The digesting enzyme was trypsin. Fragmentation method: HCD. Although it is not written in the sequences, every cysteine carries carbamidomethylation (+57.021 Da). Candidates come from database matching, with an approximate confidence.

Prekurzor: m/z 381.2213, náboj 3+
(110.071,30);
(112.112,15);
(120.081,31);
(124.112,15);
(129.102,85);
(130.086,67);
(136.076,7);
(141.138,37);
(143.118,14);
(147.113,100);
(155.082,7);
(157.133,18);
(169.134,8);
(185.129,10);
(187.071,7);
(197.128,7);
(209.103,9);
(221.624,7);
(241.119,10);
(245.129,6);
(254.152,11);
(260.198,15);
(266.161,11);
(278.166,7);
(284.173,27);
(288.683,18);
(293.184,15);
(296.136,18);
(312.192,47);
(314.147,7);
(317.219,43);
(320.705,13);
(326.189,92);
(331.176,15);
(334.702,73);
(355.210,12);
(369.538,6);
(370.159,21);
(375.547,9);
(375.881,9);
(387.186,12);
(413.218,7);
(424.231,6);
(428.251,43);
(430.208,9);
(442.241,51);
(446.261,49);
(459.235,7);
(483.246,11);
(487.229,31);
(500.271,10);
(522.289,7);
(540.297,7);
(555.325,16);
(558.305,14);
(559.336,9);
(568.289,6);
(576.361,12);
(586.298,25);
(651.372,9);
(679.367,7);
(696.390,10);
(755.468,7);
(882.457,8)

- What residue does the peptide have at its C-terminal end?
  Lysine (K)

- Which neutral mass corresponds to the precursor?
  With 1.00728 as the proton mass, (m/z − 1.00728) × 3 = 1140.642 Da.

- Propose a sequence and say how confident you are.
  KEELT(-h2o)LEGIK
Probability correct: 0.90

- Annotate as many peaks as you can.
  147.113 is y1; 260.198 is y2; 317.219 is y3; 446.261 is y4; 559.336 is y5; 755.468 is y7; 387.186 is b3; 500.271 is b4; 696.390 is b6; 413.218 is b7^2; 882.457 is b8; 129.102 is y1-H2O; 130.086 is y1-NH3; 428.251 is y4-H2O; 241.119 is b2-NH3; 370.159 is b3-NH3; 483.246 is b4-NH3; 679.367 is b6-NH3; 375.547 is p-NH3^3; 375.881 is p-NH3^3+i

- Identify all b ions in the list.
  b3, b4, b6, b7 and b8.

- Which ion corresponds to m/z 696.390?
  m/z 696.390 is identified as b6, representing the first 6 residues (KEELTL), charge 1+.